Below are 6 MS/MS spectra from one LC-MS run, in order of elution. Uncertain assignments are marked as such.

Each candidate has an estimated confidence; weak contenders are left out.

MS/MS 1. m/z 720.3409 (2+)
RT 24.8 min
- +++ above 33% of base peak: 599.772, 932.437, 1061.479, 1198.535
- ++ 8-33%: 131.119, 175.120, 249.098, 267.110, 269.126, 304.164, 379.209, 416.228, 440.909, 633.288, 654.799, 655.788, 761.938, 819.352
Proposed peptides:
1. IQHELE(cam)EAEER (unlikely)
2. LQHELE(cam)EAEER (unlikely)
Peak labels under the best match: 175.120 = y1 | 249.098 = HE-H2O internal | 267.110 = HE internal | 304.164 = y2 | 379.209 = b3 | 599.772 = y9^2 | 633.288 = y5 | 654.799 = y10-H2O^2 | 819.352 = y6 | 932.437 = y7 | 1061.479 = y8 | 1198.535 = y9

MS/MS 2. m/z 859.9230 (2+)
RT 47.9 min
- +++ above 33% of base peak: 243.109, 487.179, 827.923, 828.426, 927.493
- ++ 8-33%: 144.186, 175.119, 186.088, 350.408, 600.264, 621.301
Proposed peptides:
1. (cam)-GQEDLKEQLAM(ox)VER (unlikely)
Peak labels: 175.119 = y1 | 243.109 = b2 | 487.179 = b4 | 600.264 = b5 | 621.301 = y5 | 827.923 = p-CH4SO^2 | 828.426 = p-CH4SO^2 13C | 927.493 = y8-CH4SO

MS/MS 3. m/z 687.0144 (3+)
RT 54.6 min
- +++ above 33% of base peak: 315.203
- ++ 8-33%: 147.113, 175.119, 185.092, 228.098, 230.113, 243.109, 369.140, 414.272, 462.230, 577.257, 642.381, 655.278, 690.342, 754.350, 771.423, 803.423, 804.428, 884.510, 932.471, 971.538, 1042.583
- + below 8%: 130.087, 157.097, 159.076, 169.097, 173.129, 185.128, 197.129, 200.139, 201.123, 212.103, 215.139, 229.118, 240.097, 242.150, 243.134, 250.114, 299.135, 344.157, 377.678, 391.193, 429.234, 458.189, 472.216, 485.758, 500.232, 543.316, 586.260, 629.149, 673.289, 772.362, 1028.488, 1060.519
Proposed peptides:
1. (cam)-ATNQGGSVSGTASLEVEVPAK (likely)
Peak labels: 130.087 = y1-NH3 | 147.113 = y1 | 159.076 = GT internal | 169.097 = PA internal | 197.129 = VP internal | 200.139 = y2-H2O | 201.123 = y2-NH3 | 212.103 = b2-H2O | 215.139 = LE-CO internal | 229.118 = EV internal | 230.113 = b2 | 243.109 = NQ internal | 243.134 = LE internal | 315.203 = y3 | 344.157 = b3 | 414.272 = y4 | 429.234 = SLEV internal | 472.216 = b4 | 543.316 = y5 | 586.260 = b6 | 642.381 = y6 | 655.278 = b7-H2O | 673.289 = b7 | 754.350 = b8-H2O | 771.423 = y7 | 772.362 = b8 | 884.510 = y8 | 971.538 = y9 | 1042.583 = y10

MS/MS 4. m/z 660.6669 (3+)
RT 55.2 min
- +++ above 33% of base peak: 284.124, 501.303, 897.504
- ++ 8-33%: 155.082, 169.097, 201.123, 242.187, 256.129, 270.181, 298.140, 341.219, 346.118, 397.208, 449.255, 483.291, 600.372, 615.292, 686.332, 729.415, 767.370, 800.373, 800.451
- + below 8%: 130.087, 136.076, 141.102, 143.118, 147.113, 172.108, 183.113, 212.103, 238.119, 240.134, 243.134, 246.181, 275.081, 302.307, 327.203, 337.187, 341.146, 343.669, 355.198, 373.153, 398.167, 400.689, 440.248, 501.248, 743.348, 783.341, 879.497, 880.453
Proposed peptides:
1. (cam)-VLAC(cam)NAGGPGEPAEVPGTVK (likely)
Peak labels: 130.087 = y1-NH3 | 141.102 = PA-CO internal | 147.113 = y1 | 155.082 = GP internal | 169.097 = PA internal | 183.113 = TV-H2O internal | 201.123 = TV internal | 212.103 = GGP internal | 238.119 = PGT-H2O internal | 242.187 = a2 | 246.181 = y2 | 256.129 = PGT internal | 270.181 = b2 | 275.081 = C(cam)N internal | 284.124 = PGE internal | 298.140 = EPA internal | 341.146 = GPGE internal | 341.219 = b3 | 346.118 = AC(cam)N internal | 355.198 = VPGT internal | 397.208 = PAEV internal | 440.248 = y9-H2O^2 | 449.255 = y9^2 | 483.291 = y5-H2O | 501.248 = b4 | 501.303 = y5 | 600.372 = y6 | 615.292 = b5 | 686.332 = b6 | 729.415 = y7 | 743.348 = b7 | 783.341 = b8-NH3 | 800.373 = b8 | 800.451 = y8 | 879.497 = y9-H2O | 897.504 = y9

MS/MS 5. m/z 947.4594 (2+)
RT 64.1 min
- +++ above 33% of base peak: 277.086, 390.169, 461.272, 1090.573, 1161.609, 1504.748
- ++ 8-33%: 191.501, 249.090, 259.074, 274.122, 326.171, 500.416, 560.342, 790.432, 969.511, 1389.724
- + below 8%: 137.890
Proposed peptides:
1. M(ox)EIDDLASNVETVSK(fo)AK (probable)
Peak labels: 249.090 = a2 | 259.074 = b2-H2O | 277.086 = b2 | 326.171 = b3-CH4SO | 390.169 = b3 | 461.272 = y4 | 560.342 = y5 | 790.432 = y7 | 1090.573 = y10 | 1161.609 = y11 | 1389.724 = y13 | 1504.748 = y14

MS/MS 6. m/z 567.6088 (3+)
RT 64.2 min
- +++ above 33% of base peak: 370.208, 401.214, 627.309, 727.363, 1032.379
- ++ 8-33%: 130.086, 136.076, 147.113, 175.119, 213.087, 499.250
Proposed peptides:
1. (cam)-VNVEVEFAEPEPER (possible)
Peak labels: 175.119 = y1 | 370.208 = b3 | 401.214 = y3 | 499.250 = b4 | 627.309 = y5 | 727.363 = b6

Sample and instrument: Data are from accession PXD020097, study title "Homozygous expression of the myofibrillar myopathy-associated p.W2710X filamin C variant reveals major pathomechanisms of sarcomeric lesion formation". Sample: Mus musculus. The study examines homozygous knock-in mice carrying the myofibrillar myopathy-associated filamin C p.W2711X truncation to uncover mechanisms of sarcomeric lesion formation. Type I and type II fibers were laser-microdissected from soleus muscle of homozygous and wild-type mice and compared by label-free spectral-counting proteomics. Sample conditions: material: soleus muscle fiber sarcoplasm, laser-microdissected; extract: tryptic digest. Peptides were generated by digestion with trypsin. Measurements were performed with Q Exactive as the instrument.